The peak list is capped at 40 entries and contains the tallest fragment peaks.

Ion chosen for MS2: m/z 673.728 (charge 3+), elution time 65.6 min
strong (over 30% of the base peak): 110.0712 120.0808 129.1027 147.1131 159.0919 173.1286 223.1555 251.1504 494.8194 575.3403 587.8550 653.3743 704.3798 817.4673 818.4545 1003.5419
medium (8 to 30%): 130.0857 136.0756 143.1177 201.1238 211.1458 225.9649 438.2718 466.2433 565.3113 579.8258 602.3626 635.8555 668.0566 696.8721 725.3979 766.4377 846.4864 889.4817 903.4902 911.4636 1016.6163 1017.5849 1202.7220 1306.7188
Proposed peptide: INTHVKPLIWIESVIEK
Assignment confidence: 0.50
Alternative assignments: LNTHVKPLIWIESVIEK (0.50)
Precursor neutral mass: 2018.162 Da
Annotated peaks (first sequence): 110.0712 imm(H), 817.4673 y(7), 704.3798 y(6), 1003.5419 y(8), 129.1027 y(1)-H2O, 147.1131 y(1), 575.3403 y(5), 159.0919 imm(W), 1016.6163 b(9), 466.2433 b(4), 565.3113 b(5), 766.4377 b(13) 2+, 668.0566 prec-NH3 3+, 130.0857 y(1)-NH3, 211.1458 PL internal, 1202.7220 b(10)

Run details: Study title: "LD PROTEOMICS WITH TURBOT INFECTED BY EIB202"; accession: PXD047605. organism=Scophthalmus maximus. The sample: material: liver lipid droplets; time: 48 hours post-injection; treatment: PBS injection (control). Enzymatic digestion was performed using trypsin. The spectra come from Q Exactive HF, and fragmentation was by HCD.